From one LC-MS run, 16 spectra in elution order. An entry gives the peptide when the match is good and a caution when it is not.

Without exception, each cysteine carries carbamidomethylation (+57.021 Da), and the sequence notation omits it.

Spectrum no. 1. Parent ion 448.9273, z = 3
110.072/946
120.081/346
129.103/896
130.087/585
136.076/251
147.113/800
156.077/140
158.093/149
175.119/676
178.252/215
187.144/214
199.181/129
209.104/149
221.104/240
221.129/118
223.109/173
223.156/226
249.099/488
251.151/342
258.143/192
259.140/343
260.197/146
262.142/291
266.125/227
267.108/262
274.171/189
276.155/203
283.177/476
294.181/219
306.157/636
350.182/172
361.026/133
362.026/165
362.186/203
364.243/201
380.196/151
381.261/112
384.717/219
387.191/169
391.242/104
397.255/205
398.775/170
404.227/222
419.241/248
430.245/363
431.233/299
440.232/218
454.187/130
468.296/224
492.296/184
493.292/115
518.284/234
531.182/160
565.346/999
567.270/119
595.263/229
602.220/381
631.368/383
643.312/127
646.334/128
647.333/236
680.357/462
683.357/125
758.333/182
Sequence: IIHQMGVPAHIK as its M+1 isotope
Confidence: 99%
Molecular formula: C61H102N18O14S; Observed mass: 1343.760 Da (M+1 peak)
Marked peaks: y1 (147.113); y2 (260.197); y3 (397.255); y4 (468.296); y5 (565.346); y5²⁺ (283.177); b4 (492.296); b6 (680.357); y1-H2O (129.103); y1-NH3 (130.087); a2 (199.181); PAH internal (306.157); PAHI internal (419.241); HQMG internal (454.187); imm H (110.072)

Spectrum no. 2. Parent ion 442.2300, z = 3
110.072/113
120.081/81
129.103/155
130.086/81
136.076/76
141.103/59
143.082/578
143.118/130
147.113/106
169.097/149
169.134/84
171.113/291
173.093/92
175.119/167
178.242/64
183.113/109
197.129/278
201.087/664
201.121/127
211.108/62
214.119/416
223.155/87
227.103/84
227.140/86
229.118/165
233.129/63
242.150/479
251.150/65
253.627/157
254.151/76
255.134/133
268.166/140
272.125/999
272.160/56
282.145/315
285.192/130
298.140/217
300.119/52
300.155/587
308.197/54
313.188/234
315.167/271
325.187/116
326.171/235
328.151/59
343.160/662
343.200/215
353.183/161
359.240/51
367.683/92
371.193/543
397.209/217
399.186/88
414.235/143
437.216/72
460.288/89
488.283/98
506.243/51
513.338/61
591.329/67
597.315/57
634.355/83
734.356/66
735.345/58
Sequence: HRPDIDMATLR
Confidence: 40%
Observed mass: 1323.668 Da
Marked peaks: y1 (175.119); y4 (460.288); y5 (591.329); b4 (506.243); b4²⁺ (253.627); b6 (734.356); b6²⁺ (367.683); imm H (110.072)

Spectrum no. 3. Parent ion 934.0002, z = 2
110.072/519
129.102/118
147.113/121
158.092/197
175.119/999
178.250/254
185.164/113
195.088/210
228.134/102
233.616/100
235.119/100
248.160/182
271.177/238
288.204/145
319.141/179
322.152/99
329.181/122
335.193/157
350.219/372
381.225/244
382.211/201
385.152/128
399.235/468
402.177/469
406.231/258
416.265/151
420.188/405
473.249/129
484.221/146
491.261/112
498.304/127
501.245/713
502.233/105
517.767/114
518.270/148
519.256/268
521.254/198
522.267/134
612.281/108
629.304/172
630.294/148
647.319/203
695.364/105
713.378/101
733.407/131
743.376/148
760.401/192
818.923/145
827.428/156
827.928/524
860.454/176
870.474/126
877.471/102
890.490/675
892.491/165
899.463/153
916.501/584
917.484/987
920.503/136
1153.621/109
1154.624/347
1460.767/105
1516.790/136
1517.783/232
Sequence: IVHGGTFPHSVLVDASTK as its M+2 isotope
Confidence: 85%
Molecular formula: C84H133N23O25; Observed mass: 1865.986 Da (M+2 peak)
Marked peaks: y1 (147.113); y2 (248.160); y3 (335.193); y4 (406.231); y5 (521.254); y7 (733.407); y11 (1153.621); b3 (350.219); y1-H2O (129.102); a2 (185.164); imm H (110.072); y11 M+1 (1154.624)

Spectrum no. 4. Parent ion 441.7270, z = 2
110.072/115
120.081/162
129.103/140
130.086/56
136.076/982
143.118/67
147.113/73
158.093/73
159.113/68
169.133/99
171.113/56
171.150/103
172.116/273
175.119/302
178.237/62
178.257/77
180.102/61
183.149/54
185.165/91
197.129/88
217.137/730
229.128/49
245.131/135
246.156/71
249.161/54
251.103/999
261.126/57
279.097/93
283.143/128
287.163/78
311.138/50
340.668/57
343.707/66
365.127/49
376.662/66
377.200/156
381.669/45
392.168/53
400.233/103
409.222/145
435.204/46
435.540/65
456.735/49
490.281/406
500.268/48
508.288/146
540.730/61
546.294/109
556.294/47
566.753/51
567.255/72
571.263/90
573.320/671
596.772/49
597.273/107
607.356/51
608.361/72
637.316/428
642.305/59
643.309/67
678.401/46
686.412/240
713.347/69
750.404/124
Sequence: MLM[Oxidation]LMAR as its M+1 isotope
Confidence: 99%
Molecular formula: C36H68N10O9S3; Observed mass: 881.439 Da (M+1 peak)
Marked peaks: y1 (175.119); y2 (246.156); y3 (377.200); y4 (490.281); y5 (637.316); y6 (750.404); b2 (245.131); b3 (392.168); y1-NH3 (158.093); y2-NH3 (229.128); y5-CH4SO (573.320); a2 (217.137); precursor-CH4SO²⁺ (409.222)

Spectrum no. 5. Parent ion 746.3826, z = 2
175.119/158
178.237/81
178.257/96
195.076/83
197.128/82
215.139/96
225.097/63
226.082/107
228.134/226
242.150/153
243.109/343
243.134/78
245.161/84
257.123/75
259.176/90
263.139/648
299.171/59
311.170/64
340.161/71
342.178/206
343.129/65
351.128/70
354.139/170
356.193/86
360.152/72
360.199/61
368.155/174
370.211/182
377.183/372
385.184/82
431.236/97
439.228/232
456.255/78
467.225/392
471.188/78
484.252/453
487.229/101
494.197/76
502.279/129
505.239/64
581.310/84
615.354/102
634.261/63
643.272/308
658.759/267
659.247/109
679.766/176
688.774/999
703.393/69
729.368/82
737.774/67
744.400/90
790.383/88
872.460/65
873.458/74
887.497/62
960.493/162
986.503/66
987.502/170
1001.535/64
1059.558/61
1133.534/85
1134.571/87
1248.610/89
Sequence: LENFNQELAAANR as its M+2 isotope
Confidence: 60%
Other contenders: LENFN[Deamidated]QELAAANR as its M+1 isotope 15%; LEN[Deamidated]FNQELAAANR as its M+1 isotope 15%
The 1 Da shift has two readings: isotope or deamidation.
Observed mass: 1490.751 Da (M+2 peak)
Marked peaks under the best match: y1 (175.119); y3 (360.199); y4 (431.236); y6 (615.354); y7 (744.400); y8 (872.460); y9 (986.503); b2 (243.134); a2 (215.139); y8 M+1 (873.458); y9 M+1 (987.502)

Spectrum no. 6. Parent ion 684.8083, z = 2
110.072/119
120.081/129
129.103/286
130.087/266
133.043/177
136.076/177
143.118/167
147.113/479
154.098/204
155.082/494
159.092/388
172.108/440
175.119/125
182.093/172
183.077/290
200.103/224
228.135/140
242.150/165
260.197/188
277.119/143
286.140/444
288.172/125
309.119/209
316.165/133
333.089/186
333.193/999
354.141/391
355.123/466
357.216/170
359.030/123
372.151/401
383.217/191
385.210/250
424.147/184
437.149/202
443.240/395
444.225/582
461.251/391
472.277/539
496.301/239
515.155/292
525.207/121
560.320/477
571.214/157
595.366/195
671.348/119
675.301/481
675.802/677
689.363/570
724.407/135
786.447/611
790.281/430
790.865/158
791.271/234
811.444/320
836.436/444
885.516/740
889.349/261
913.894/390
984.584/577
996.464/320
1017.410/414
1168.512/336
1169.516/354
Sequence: QAGDCFEVQWK as its M+1 isotope
Confidence: 99%
Molecular formula: C60H86N16O19S; Observed mass: 1367.602 Da (M+1 peak)
Marked peaks: y1 (147.113); y2 (333.193); y3 (461.251); y4 (560.320); y5 (689.363); y6 (836.436); y7 (996.464); y9 (1168.512); b2 (200.103); b4 (372.151); y1-H2O (129.103); y1-NH3 (130.087); y2-NH3 (316.165); y3-H2O (443.240); y3-NH3 (444.225); y5-H2O (671.348); b2-H2O (182.093); b2-NH3 (183.077); b4-H2O (354.141); b4-NH3 (355.123); b5-NH3 (515.155); b7-H2O (790.281); b7-NH3 (791.271); b8-H2O (889.349); b9-H2O (1017.410); a2 (172.108); precursor-H2O²⁺ (675.301); VQ internal (228.135); FE internal (277.119); GDC internal (333.089); CFE internal (437.149); imm F (120.081); imm C(cam) (133.043); imm W (159.092); precursor-H2O²⁺ M+1 (675.802); y9 M+1 (1169.516)

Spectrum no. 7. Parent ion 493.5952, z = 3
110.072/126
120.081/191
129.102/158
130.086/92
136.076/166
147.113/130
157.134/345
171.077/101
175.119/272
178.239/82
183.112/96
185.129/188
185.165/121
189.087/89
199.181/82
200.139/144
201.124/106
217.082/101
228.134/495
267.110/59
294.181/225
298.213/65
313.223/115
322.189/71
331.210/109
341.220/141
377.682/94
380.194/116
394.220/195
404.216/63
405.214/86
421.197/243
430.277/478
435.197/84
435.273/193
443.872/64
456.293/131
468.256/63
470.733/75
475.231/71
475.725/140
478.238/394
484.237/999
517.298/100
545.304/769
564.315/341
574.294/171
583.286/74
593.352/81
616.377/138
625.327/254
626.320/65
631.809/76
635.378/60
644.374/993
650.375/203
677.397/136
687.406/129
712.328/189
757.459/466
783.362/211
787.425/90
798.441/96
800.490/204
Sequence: EVSREEALELFR as its M+1 isotope
Confidence: 99%
Molecular formula: C64H104N18O22; Observed mass: 1477.764 Da (M+1 peak)
Marked peaks: y1 (175.119); y2 (322.189); y3 (435.273); y4 (564.315); y5 (677.397); y10²⁺ (625.327); b5-H2O (583.286); b6-H2O (712.328); b7-H2O (783.362); a2 (201.124); imm F (120.081)

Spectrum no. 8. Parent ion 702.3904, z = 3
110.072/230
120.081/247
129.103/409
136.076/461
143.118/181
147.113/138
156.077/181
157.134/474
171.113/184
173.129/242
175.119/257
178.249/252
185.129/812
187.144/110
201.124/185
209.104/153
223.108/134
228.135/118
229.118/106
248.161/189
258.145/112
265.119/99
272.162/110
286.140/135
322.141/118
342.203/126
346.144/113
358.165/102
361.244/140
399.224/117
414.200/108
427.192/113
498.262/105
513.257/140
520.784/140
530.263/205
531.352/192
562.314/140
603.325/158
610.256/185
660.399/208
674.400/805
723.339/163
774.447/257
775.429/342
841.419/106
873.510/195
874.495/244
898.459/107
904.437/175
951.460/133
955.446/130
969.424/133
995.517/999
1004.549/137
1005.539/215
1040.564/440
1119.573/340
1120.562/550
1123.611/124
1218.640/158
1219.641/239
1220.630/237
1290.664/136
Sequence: IGVQ[Deamidated]EDILLKPGPLTPEER
Confidence: 75%
Other contenders: IGVQEDILLKPGPLTPEER as its M+1 isotope 10%
The 1 Da shift has two readings: isotope or deamidation.
Observed mass: 2104.149 Da
Marked peaks under the best match: y1 (175.119); y8 (898.459); y9 (995.517); y9²⁺ (498.262); y10 (1123.611); y10²⁺ (562.314); b2 (171.113); b4 (399.224); a2 (143.118)

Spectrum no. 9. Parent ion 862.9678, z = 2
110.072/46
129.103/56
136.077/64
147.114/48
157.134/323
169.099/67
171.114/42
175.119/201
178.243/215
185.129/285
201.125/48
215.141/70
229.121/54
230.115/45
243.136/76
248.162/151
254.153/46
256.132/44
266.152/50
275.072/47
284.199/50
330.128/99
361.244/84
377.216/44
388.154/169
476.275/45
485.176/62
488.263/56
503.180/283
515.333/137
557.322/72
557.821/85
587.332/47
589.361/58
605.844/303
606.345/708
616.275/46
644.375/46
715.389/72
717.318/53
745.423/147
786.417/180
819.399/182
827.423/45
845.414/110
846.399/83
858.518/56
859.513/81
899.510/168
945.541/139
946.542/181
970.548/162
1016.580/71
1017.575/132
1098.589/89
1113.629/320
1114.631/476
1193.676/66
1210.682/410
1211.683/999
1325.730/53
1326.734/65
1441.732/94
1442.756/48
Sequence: ALVDDPPASITEGGIIR as its M+1 isotope
Confidence: 99%
Molecular formula: C75H126N20O26; Observed mass: 1723.921 Da (M+1 peak)
Marked peaks: y1 (175.119); y5 (515.333); y6 (644.375); y7 (745.423); y8 (858.518); y9 (945.541); y10 (1016.580); y11 (1113.629); y11²⁺ (557.322); y12 (1210.682); y12²⁺ (605.844); b2 (185.129); b3 (284.199); a2 (157.134); PAS internal (256.132); PPA internal (266.152); y11²⁺ M+1 (557.821); y12²⁺ M+1 (606.345); y9 M+1 (946.542); y10 M+1 (1017.575); y11 M+1 (1114.631); y12 M+1 (1211.683)

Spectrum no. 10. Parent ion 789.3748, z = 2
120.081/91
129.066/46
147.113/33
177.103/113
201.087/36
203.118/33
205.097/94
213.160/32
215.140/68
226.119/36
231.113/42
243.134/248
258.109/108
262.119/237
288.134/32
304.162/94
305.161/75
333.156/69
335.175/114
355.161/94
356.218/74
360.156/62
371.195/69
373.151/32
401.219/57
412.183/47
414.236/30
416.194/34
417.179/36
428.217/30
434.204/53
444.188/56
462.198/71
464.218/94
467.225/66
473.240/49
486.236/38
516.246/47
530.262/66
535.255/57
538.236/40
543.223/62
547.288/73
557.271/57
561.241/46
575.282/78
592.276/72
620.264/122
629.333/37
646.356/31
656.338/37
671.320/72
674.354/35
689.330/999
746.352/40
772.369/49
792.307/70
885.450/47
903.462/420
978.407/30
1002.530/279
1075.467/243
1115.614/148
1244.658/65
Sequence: LELFPSVGN[Deamidated]GSGDER
Confidence: 98%
Molecular formula: C67H104N18O26; Precursor error: -1.2 ppm; Observed mass: 1576.735 Da
Marked peaks: y2 (304.162); y6 (620.264); y8 (792.307); y10 (978.407); y11 (1075.467); y11²⁺ (538.236); b2 (243.134); b3 (356.218); a2 (215.140); imm F (120.081)

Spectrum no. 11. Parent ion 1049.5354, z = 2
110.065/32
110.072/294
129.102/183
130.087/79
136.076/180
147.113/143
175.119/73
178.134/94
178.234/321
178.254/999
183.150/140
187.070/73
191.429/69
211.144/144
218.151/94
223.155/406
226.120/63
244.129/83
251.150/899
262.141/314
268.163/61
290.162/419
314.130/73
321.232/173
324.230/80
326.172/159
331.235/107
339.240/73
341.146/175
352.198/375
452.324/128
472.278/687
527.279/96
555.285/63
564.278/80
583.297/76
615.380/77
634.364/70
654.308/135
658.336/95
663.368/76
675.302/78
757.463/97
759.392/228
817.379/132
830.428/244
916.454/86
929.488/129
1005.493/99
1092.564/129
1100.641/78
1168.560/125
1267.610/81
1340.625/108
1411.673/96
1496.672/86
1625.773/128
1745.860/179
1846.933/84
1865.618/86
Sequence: HLTPDQIEAYVATGEPLDK as its M+1 isotope
Confidence: 99%
Molecular formula: C93H145N23O32; Observed mass: 2097.056 Da (M+1 peak)
Marked peaks: y1 (147.113); y2 (262.141); y4 (472.278); y6 (658.336); y7 (759.392); y8 (830.428); y9 (929.488); y10 (1092.564); y16 (1745.860); y17 (1846.933); b2 (251.150); b3 (352.198); b5 (564.278); b9 (1005.493); b10 (1168.560); b11 (1267.610); b15 (1625.773); y1-H2O (129.102); y1-NH3 (130.087); y2-H2O (244.129); y5-H2O (583.297); b6-NH3 (675.302); b8-H2O (916.454); a2 (223.155); PL-CO internal (183.150); GE internal (187.070); PL internal (211.144); PLD internal (326.172); PDQ internal (341.146); PDQIEA internal (654.308); imm H (110.072); imm Y (136.076)

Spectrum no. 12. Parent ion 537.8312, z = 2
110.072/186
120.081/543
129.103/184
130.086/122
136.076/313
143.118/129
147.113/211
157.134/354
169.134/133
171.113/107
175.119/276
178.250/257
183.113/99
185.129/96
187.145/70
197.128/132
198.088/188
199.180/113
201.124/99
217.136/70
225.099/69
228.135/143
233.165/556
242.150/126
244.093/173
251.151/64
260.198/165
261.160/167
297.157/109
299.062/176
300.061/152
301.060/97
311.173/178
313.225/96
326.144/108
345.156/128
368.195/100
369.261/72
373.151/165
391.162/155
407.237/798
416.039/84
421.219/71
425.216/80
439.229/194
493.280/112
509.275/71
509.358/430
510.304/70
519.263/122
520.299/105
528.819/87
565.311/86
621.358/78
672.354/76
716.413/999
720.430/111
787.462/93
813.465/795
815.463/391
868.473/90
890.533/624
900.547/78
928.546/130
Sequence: AIGLVLPELK with a sodium ion in place of a proton (+21.982 Da); the site is not settled
Confidence: 90%
Observed mass: 1073.648 Da
Marked peaks: y1 (147.113); y2 (260.198); y5 (621.358); y6 (720.430); y8 (890.533); b2 (185.129); b3 (242.150); b8 (815.463); b9 (928.546); y1-H2O (129.103); y1-NH3 (130.086); a2 (157.134); precursor-H2O²⁺ (528.819)

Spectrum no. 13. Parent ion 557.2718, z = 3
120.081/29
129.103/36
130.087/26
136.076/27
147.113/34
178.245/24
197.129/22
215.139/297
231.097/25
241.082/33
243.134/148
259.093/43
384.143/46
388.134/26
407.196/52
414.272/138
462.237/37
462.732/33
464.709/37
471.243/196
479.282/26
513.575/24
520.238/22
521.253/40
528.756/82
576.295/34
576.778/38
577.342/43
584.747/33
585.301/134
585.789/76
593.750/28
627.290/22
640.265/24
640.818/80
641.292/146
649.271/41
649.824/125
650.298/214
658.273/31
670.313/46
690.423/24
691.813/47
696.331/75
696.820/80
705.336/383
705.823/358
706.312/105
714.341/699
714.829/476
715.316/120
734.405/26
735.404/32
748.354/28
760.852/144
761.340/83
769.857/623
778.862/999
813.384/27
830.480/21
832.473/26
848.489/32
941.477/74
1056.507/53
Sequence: unknown
Observed mass: 1668.794 Da

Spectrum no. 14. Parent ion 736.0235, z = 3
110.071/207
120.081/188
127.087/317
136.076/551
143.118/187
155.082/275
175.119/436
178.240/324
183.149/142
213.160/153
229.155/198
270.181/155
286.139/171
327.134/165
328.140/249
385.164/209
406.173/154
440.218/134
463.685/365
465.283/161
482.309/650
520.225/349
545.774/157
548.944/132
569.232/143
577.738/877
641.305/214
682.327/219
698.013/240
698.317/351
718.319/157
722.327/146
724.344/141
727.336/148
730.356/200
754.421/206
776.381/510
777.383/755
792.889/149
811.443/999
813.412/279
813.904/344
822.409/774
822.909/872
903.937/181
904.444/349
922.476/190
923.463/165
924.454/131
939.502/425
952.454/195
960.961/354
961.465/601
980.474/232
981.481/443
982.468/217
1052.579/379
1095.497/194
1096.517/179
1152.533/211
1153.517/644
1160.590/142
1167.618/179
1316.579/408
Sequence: DGINYPVEIDLQGGSQPPLR and a potassium ion in place of a proton (+37.956 Da), position not fixed by the fragments
Confidence: 90%
Observed mass: 2205.049 Da
Marked peaks: y1 (175.119); y4 (482.309); y7 (754.421); y8 (811.443); y9 (939.502); y10 (1052.579); y11 (1167.618); y13²⁺ (724.344); y15²⁺ (822.409); y16²⁺ (903.937); y17²⁺ (960.961); b3 (286.139); y4-NH3 (465.283); y9-NH3 (922.476); y15-H2O²⁺ (813.412); y15-NH3²⁺ (813.904); y17-NH3²⁺ (952.454); precursor-NH3³⁺ (730.356); imm Y (136.076); y15²⁺ M+1 (822.909); y16²⁺ M+1 (904.444); y17²⁺ M+1 (961.465)

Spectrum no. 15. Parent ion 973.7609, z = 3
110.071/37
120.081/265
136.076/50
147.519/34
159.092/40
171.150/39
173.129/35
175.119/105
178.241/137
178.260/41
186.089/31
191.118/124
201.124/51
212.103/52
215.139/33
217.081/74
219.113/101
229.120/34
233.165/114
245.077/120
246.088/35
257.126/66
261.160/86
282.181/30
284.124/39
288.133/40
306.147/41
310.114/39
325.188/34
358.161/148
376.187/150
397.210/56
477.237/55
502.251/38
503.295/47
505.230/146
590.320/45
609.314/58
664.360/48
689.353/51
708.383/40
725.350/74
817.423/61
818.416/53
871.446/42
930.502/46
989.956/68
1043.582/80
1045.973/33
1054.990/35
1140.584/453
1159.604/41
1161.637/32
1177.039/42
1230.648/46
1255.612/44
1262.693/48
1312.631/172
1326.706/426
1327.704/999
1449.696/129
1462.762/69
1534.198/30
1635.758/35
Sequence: FASEMNMEGTNAWHGDPATYVTWFR as its M+1 isotope
Confidence: 98%
Molecular formula: C131H180N34O39S2; Observed mass: 2918.261 Da (M+1 peak)
Marked peaks: y1 (175.119); y4 (609.314); y5 (708.383); y6 (871.446); y9 (1140.584); y10 (1255.612); y11 (1312.631); y12 (1449.696); y12²⁺ (725.350); y13 (1635.758); y17²⁺ (989.956); b2 (219.113); b3 (306.147); y18-NH3²⁺ (1045.973); b3-H2O (288.133); a2 (191.118); DPA internal (284.124); HGD internal (310.114); imm H (110.071); imm F (120.081); imm Y (136.076); imm W (159.092)

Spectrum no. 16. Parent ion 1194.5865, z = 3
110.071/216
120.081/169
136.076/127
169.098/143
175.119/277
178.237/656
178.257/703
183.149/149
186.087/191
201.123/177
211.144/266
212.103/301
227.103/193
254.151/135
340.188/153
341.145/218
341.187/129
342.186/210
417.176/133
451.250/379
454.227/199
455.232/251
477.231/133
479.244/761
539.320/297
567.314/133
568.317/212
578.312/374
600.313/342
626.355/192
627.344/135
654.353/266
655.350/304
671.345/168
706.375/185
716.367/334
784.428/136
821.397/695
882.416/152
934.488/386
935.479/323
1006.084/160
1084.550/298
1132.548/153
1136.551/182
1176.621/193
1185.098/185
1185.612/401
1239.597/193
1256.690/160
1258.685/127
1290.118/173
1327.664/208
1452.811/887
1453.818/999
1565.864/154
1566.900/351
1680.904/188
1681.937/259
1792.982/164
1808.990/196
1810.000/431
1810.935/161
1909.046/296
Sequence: VTDFGIAQAVSEVTMSQSGTMIGSVHYLAPEQAR as its M+1 isotope
Confidence: 85%
Molecular formula: C154H246N42O52S2; Observed mass: 3580.738 Da (M+1 peak)
Marked peaks: y1 (175.119); y5 (600.313); y6 (671.345); y7 (784.428); y9 (1084.550); y12 (1327.664); y21²⁺ (1132.548); y24²⁺ (1290.118); b2 (201.123); imm H (110.071); imm F (120.081); imm Y (136.076)

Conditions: Taxon: Moorella thermoacetica ATCC 39073. Experimental condition: strain: ATCC 39073. Proteolysis: trypsin. Recorded with HCD fragmentation (instrument: Orbitrap Fusion Lumos).